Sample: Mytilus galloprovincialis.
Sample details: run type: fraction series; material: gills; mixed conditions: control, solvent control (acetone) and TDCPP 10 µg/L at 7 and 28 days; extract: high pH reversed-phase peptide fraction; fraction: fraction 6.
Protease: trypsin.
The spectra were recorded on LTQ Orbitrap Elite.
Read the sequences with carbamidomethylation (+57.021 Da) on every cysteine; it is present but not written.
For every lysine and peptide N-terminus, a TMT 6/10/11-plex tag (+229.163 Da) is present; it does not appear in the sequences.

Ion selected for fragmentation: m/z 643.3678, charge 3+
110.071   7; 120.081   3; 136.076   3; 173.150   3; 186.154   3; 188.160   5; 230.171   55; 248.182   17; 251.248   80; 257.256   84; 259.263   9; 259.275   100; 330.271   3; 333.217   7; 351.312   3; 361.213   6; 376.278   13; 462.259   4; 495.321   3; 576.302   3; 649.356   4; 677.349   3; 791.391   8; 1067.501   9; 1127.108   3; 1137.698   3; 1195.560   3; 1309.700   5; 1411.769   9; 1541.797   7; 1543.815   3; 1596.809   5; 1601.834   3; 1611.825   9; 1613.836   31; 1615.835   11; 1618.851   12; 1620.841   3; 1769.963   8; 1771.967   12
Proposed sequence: MTGGTNFEQKK - good, 90%
Formula: C76[13C]12H145N18[15N]3O24S
Calculated monoisotopic mass: 1927.0806 Da
Mass error: +0.5 ppm
Bond coverage: 8 of 10
Source protein: Dyp-type peroxidase C-terminal domain-containing protein (MGAL_10B038734, A0A8B6GYJ9)
Measured neutral mass: 1927.082 Da
Stretches of unproven order: F7-E8
Explained peaks:
120.081 → Imm-F
230.171 → whole tag
333.217 → a1
361.213 → b1
376.278 → y1
462.259 → b2
576.302 → b4
649.356 → a5
677.349 → b5
791.391 → b6
1067.501 → b8
1137.698 → y5
1195.560 → b9